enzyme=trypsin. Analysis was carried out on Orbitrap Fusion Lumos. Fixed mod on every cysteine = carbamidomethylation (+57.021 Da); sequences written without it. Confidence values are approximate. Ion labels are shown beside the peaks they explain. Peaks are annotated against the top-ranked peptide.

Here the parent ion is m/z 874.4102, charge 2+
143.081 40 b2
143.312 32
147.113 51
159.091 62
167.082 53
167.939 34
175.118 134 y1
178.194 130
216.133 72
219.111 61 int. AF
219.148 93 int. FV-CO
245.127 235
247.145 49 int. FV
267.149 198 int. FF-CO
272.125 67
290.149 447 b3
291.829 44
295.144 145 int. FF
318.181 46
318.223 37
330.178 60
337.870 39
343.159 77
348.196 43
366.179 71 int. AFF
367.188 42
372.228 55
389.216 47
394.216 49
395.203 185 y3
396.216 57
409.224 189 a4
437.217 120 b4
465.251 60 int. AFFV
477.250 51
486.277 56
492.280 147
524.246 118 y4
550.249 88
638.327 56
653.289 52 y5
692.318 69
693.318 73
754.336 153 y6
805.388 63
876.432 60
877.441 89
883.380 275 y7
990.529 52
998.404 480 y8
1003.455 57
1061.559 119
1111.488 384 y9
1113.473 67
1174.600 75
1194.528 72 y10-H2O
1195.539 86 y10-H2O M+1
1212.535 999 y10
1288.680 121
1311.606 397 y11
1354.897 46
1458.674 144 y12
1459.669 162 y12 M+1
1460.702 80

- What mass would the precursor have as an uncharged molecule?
  1746.806 Da [(m/z − 1.00728) × 2].

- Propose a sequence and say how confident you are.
  AAFFVTLDETEEGYR
How sure: almost certain, 99%
Also possible: -

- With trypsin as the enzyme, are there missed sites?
  No site was missed.

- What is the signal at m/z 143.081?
  The ion observed at m/z 143.081 is b2. It represents the first 2 residues (AA), charge 1+.